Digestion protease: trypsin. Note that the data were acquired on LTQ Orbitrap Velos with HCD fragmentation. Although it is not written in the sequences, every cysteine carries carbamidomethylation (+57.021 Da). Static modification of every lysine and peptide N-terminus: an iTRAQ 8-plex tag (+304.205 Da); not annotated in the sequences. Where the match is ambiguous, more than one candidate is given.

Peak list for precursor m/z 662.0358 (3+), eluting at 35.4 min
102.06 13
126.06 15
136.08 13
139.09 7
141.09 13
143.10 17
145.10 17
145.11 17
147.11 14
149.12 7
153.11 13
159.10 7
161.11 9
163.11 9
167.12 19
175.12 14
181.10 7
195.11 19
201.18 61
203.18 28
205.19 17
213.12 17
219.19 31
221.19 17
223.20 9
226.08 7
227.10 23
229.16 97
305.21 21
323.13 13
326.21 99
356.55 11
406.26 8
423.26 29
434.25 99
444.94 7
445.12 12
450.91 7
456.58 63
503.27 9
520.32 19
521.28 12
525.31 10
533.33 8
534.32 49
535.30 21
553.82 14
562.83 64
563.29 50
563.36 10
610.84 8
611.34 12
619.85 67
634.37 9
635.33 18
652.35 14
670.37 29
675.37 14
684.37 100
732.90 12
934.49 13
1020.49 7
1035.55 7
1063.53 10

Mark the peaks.
y2 +PL at 229.16, y3 +P at 326.21, y4 +P at 423.26, y5 +P at 520.32, b1 +E at 434.25, b2 +S at 521.28, b3 +N at 635.33, b4(2+) +K at 534.32, b5(2+) +G at 562.83, b6(2+) +N at 619.85, b7(2+) +E at 684.37, b8(2+) +P at 732.90, b2-H2O at 503.27, b4-H2O(2+) at 525.31, b5-H2O(2+) at 553.82, b6-H2O(2+) at 610.84, b6-NH3(2+) at 611.34, a1 at 406.26, int PP-CO at 167.12, int PP at 195.11, int EP at 227.10, immonium E at 102.06, tag ion at 305.21

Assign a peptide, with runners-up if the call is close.
ESNKGNEPPPPPL (confidence 0.99)